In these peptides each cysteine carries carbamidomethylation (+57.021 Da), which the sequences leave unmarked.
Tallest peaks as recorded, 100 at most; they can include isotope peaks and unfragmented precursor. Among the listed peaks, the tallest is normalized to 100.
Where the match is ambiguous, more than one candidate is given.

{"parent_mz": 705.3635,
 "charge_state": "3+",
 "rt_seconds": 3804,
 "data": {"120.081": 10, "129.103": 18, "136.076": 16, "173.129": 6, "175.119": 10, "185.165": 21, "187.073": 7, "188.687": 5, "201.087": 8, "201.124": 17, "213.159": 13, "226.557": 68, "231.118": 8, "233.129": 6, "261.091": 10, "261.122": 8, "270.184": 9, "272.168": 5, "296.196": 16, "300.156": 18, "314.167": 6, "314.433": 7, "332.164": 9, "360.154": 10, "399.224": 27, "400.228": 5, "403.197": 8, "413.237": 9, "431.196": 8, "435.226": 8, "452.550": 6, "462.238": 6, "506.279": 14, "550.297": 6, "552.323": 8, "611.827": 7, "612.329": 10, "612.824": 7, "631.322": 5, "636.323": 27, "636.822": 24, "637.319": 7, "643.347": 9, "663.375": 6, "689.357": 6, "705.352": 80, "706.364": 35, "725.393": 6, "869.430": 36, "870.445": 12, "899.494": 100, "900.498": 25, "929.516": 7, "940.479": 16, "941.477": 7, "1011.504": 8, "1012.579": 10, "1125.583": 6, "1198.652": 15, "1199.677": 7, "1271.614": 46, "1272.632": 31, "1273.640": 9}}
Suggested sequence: LSLAEMVVPYAAPEHPHPR
Match probability: 99%
Molecular formula: C96H148N26O26S
Calculated monoisotopic mass: 2113.0779 Da
Precursor mass error: -4.4 ppm
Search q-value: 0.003
Order taken from the database: L1-S2, L3-V8, P9-Y10, P13-E14, P16-H17
Fragment ions:
y1: 175.119
y2: 272.168
y4: 506.279
y5: 643.347
y7: 869.430
y7++: 435.226
y8: 940.479
y9: 1011.504
y11: 1271.614
y11++: 636.323
b2: 201.124
b3-H2O: 296.196
a2: 173.129
int PYAA: 403.197
int AEMV: 431.196
imm(Y): 136.076
y11++ isotope: 636.822
y11++ 2nd isotope: 637.319
y8 isotope: 941.477

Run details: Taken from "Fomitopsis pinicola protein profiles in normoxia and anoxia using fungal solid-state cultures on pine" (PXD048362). Sample from Fomitopsis pinicola. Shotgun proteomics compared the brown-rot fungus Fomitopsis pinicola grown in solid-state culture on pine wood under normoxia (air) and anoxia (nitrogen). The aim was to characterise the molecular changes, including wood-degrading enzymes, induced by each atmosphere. The peptides come from proteins digested with trypsin. The peptides were measured on Orbitrap Exploris 480.